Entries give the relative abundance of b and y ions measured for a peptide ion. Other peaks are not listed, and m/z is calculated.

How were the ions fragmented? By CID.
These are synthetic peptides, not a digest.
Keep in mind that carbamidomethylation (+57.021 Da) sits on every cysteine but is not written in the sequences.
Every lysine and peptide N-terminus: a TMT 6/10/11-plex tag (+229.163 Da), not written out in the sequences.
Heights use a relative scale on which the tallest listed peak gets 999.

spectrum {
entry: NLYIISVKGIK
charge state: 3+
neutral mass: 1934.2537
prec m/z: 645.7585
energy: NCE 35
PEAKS
(188.642 | 11) [y1 2+];
(344.213 | 242) [b1];
(376.276 | 683) [y1];
(452.323 | 305) [y4 2+];
(457.297 | 263) [b2];
(489.360 | 242) [y2];
(501.857 | 242) [y5 2+];
(545.373 | 558) [y6 2+];
(546.381 | 515) [y3];
(601.915 | 558) [y7 2+];
(620.361 | 337) [b3];
(658.458 | 221) [y8 2+];
(695.447 | 463) [b8 2+];
(723.958 | 999) [b9 2+];
(733.445 | 368) [b4];
(739.989 | 473) [y9 2+];
(780.500 | 515) [b10 2+];
(796.531 | 389) [y10 2+];
(846.529 | 315) [b5];
(903.639 | 231) [y4];
(933.561 | 137) [b6];
(1002.708 | 53) [y5];
(1032.629 | 32) [b7];
(1089.740 | 95) [y6];
(1202.824 | 53) [y7]
}

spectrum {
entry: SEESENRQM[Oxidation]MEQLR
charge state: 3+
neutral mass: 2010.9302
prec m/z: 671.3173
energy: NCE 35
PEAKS
(416.262 | 200) [y3];
(446.245 | 200) [b2];
(531.257 | 200) [b7 2+];
(575.287 | 400) [b3];
(611.295 | 999) [y9 2+];
(662.319 | 400) [b4];
(719.332 | 400) [y11 2+];
(783.854 | 400) [y12 2+];
(791.362 | 799) [b5];
(798.845 | 400) [b11 2+];
(862.875 | 400) [b12 2+];
(919.417 | 599) [b13 2+]
}

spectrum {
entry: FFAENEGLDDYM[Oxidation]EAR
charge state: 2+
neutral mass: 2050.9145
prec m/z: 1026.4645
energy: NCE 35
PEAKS
(375.199 | 20) [y3];
(377.239 | 210) [b1];
(458.179 | 30) [y7 2+];
(524.307 | 220) [b2];
(595.344 | 200) [b3];
(685.297 | 460) [y5];
(724.387 | 400) [b4];
(764.815 | 20) [y13 2+];
(800.324 | 470) [y6];
(838.430 | 190) [b5];
(915.351 | 90) [y7];
(967.472 | 519) [b6];
(1085.457 | 270) [y9];
(1137.578 | 150) [b8];
(1214.499 | 70) [y10];
(1252.605 | 869) [b9];
(1328.542 | 190) [y11];
(1367.632 | 999) [b10];
(1457.585 | 60) [y12];
(1528.622 | 100) [y13];
(1530.695 | 110) [b11];
(1675.690 | 90) [y14];
(1677.730 | 30) [b12];
(1806.773 | 60) [b13];
(1877.810 | 80) [b14]
}

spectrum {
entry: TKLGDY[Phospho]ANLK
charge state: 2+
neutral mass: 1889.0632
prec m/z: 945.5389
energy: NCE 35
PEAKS
(331.218 | 30) [b1];
(376.276 | 270) [y1];
(487.308 | 30) [b5 2+];
(489.360 | 120) [y2];
(603.403 | 90) [y3];
(644.341 | 40) [b7 2+];
(674.440 | 60) [y4];
(688.476 | 350) [b2];
(701.363 | 80) [b8 2+];
(757.905 | 180) [b9 2+];
(780.434 | 100) [y9 2+];
(801.560 | 450) [b3];
(858.581 | 250) [b4];
(917.469 | 729) [y5];
(973.608 | 999) [b5];
(1032.496 | 60) [y6];
(1089.518 | 509) [y7];
(1202.602 | 260) [y8];
(1216.638 | 40) [b6];
(1287.675 | 40) [b7];
(1401.718 | 70) [b8];
(1514.802 | 140) [b9];
(1559.860 | 30) [y9]
}

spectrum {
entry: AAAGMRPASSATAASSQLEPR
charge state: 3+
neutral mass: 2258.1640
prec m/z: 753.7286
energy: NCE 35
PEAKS
(272.172 | 260) [y2];
(301.207 | 40) [b1];
(372.244 | 40) [b2];
(394.226 | 90) [b6 2+];
(401.214 | 20) [y3];
(442.752 | 30) [b7 2+];
(443.282 | 50) [b3];
(444.233 | 10) [y8 2+];
(478.271 | 20) [b8 2+];
(479.751 | 10) [y9 2+];
(500.303 | 50) [b4];
(514.298 | 20) [y4];
(521.787 | 20) [b9 2+];
(530.275 | 10) [y10 2+];
(565.303 | 50) [b10 2+];
(600.821 | 50) [b11 2+];
(609.310 | 20) [y12 2+];
(631.344 | 60) [b5];
(642.357 | 50) [y5];
(651.345 | 110) [b12 2+];
(652.826 | 20) [y13 2+];
(686.864 | 170) [b13 2+];
(688.344 | 40) [y14 2+];
(722.382 | 290) [b14 2+];
(729.389 | 20) [y6];
(765.898 | 80) [b15 2+];
(787.445 | 40) [b6];
(809.414 | 60) [b16 2+];
(814.921 | 20) [y16 2+];
(816.421 | 80) [y7];
(873.444 | 300) [b17 2+];
(880.441 | 20) [y17 2+];
(884.497 | 10) [b7];
(887.458 | 90) [y8];
(908.952 | 110) [y18 2+];
(929.986 | 120) [b18 2+];
(944.471 | 90) [y19 2+];
(955.534 | 20) [b8];
(958.495 | 90) [y9];
(979.989 | 260) [y20 2+];
(994.507 | 999) [b19 2+];
(1042.567 | 80) [b9];
(1059.543 | 60) [y10];
(1130.580 | 30) [y11];
(1217.612 | 20) [y12];
(1301.683 | 10) [b12];
(1372.720 | 10) [b13];
(1472.734 | 60) [y15]
}

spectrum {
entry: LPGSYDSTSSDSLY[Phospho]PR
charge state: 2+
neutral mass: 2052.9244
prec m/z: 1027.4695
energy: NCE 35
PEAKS
(343.254 | 500) [b1];
(440.307 | 40) [b2];
(497.328 | 60) [b3];
(502.708 | 20) [y8 2+];
(515.201 | 110) [y3];
(553.232 | 30) [y9 2+];
(584.361 | 90) [b4];
(596.748 | 20) [y10 2+];
(628.285 | 60) [y4];
(654.261 | 20) [y11 2+];
(715.317 | 999) [y5];
(735.793 | 20) [y12 2+];
(747.424 | 80) [b5];
(779.309 | 20) [y13 2+];
(807.820 | 40) [y14 2+];
(830.344 | 50) [y6];
(856.346 | 390) [y15 2+];
(862.451 | 799) [b6];
(917.376 | 130) [y7];
(949.483 | 220) [b7];
(1004.408 | 430) [y8];
(1050.531 | 80) [b8];
(1105.456 | 160) [y9];
(1137.562 | 80) [b9];
(1192.488 | 519) [y10];
(1224.595 | 70) [b10];
(1307.515 | 40) [y11];
(1339.621 | 679) [b11];
(1426.654 | 10) [b12];
(1470.578 | 40) [y12];
(1539.738 | 60) [b13];
(1557.610 | 40) [y13];
(1614.632 | 200) [y14];
(1711.685 | 450) [y15];
(1782.767 | 60) [b14];
(1879.820 | 40) [b15]
}